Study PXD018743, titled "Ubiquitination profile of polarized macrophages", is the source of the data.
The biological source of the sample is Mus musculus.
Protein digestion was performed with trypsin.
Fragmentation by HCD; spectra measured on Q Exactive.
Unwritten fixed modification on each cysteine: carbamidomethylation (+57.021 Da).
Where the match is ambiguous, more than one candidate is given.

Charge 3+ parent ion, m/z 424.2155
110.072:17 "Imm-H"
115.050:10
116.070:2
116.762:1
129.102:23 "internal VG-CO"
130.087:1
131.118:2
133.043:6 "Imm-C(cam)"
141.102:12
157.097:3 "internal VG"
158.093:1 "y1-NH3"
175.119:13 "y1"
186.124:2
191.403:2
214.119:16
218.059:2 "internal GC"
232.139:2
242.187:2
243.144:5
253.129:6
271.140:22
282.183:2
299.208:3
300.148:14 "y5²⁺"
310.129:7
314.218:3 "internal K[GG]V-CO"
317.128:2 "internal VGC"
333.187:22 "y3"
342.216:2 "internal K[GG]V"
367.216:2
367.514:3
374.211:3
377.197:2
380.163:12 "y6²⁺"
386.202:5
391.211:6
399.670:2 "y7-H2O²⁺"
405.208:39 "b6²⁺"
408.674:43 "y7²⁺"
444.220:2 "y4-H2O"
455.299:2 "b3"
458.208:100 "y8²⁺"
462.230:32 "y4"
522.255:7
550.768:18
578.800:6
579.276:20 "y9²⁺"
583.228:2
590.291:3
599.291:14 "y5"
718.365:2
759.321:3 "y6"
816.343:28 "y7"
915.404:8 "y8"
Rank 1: LK[GG]VGCHESAR
Certainty: 99%
Modifications: a diglycine remnant of ubiquitin on K2; Theoretical neutral mass: 1269.6248 Da; Cleavages seen: 8 of 9; Source protein: NF-kappa-B essential modulator (Ikbkg, O88522); Location: 336-345; Organism: Mus musculus; Order not fixed by the main ion series: S8-A9